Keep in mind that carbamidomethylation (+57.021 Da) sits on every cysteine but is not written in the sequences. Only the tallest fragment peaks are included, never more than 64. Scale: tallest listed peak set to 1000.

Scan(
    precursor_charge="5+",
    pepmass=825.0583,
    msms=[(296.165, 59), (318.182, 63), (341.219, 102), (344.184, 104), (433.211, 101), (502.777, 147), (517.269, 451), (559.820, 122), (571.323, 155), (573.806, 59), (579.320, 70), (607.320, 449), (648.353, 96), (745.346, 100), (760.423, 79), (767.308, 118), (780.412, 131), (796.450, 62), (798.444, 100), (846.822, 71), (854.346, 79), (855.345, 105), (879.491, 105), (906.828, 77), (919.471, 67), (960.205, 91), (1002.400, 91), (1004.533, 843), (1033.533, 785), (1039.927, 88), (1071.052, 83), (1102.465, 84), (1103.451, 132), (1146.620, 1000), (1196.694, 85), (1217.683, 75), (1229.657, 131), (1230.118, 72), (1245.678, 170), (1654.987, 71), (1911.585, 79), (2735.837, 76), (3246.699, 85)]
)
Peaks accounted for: 341.219 b3, 344.184 int TEL, 502.777 y8^2+, 517.269 b9^2+, 573.806 b10^2+, 607.320 b5, 760.423 y6, 780.412 y14^2+, 1004.533 y8, 1033.533 b9, 1039.927 b29^3+, 1146.620 b10, 1229.657 y10-17, 1245.678 b11
Candidate: LQVEHPVTELVTGLDLVKLQIHVAQGGEIPFKQEDLK [fairly confident]
Calculated monoisotopic mass: 4120.2572 Da | Precursor error: -0.5 ppm | Backbone bonds with an ion: 8 of 36 | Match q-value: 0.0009 | Source protein: Acetyl-CoA/propionyl-CoA carboxylase, biotin carboxylation subunit (accC, A0A060HJZ9) | Position in protein: 296-332 | Species: Nitrososphaera viennensis | Observed mass: 4120.255 Da | Order taken from the database: L1-V3, E4-H5, P6-E9, T12-V23, A24-I29, P30-F31, K32-K37

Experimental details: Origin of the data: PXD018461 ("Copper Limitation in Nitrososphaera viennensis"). Sample from Nitrososphaera viennensis EN76. Experimental condition: strain: EN76; material: cells; treatment: copper limitation (TETA chelator); time: 13 days; extract: TRIzol protein extract. The protease here was trypsin. Data were collected on Q Exactive Plus. Peaks come from MaxQuant's processed lists, in which most multiply charged fragments are given as 1+.